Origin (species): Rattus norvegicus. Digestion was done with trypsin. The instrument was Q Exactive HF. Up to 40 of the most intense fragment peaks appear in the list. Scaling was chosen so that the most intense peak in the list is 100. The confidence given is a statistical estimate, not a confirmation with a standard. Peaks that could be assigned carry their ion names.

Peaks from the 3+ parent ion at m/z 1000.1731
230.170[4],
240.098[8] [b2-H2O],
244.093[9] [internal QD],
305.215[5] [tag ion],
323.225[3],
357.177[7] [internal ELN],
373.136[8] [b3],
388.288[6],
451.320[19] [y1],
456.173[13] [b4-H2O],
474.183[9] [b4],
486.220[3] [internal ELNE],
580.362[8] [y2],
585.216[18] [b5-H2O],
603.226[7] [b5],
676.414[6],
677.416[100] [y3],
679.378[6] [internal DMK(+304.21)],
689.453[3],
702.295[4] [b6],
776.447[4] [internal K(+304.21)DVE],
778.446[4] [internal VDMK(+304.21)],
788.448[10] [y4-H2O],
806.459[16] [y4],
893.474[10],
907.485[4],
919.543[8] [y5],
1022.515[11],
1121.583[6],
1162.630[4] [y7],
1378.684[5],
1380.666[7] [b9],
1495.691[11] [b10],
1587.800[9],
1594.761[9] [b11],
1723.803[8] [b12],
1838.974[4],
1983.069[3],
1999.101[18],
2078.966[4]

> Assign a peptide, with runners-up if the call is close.
(+42.01)-SQDTEVDMK(+304.21)DVELNELEPEK(+304.21)
Estimated confidence: secure
Also possible: none